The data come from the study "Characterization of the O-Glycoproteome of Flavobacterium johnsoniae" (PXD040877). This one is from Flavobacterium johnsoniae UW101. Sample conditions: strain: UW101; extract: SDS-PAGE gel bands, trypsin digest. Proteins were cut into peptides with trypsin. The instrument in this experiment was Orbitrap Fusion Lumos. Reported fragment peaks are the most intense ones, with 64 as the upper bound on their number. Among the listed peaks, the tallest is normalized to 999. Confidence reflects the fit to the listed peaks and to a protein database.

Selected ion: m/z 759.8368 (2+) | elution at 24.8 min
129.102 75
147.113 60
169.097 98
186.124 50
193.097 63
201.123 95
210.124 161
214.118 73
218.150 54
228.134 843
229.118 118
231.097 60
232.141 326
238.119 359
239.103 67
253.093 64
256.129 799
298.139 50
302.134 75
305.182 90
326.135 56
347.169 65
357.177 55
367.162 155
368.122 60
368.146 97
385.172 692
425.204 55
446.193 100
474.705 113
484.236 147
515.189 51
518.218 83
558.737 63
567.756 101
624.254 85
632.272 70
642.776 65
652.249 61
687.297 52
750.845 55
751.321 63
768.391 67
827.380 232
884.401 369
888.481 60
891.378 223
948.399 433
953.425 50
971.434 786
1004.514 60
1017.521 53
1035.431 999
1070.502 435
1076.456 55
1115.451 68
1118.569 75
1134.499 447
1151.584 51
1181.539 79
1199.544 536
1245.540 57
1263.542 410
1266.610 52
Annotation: no assignments
Leading candidate: not identified
Precursor neutral mass: 1517.659 Da